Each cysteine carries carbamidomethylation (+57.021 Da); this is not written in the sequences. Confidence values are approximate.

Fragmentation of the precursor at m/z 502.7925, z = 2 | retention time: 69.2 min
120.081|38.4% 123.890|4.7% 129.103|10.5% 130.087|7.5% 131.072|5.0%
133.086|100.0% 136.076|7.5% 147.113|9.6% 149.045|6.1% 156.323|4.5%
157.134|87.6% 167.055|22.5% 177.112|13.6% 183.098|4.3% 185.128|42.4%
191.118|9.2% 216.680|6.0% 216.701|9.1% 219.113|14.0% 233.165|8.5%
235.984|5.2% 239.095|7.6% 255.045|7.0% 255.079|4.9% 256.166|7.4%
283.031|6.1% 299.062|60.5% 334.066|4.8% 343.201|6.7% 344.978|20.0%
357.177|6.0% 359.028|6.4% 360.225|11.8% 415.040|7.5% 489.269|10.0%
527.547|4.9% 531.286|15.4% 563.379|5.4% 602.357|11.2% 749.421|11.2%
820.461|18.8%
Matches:
1. ALAFLENVK, 0.99
Modifications: none
Molecular formula: C47H77N11O13
Error: +0.2 ppm
Explained intensity: 47%
Backbone bonds with an ion: 6 of 8
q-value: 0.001
Protein match: Large ribosomal subunit protein uL22 (rpl17, Q6MY48)
Organism: Aspergillus fumigatus
Precursor neutral mass: 1003.570 Da
Residues the ladder does not order: A1-L2, N7-V8
Interpreted peaks: Imm-F at 120.081; y1-H2O+ at 129.103; y1-NH3+ at 130.087; y1+ at 147.113; a2+ at 157.134; b2+ at 185.128; int(AF-CO) at 191.118; int(AF) at 219.113; b3+ at 256.166; y3-NH3+ at 343.201; int(LEN) at 357.177; y3+ at 360.225; y4+ at 489.269; y5+ at 602.357; y6+ at 749.421; y7+ at 820.461

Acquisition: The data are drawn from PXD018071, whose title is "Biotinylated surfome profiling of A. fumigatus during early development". The specimen is from Aspergillus fumigatus CEA10. Experimental condition: strain: CEA10; extract: SDS buffer extract. The protease used was trypsin. For these measurements the instrument was Q Exactive HF.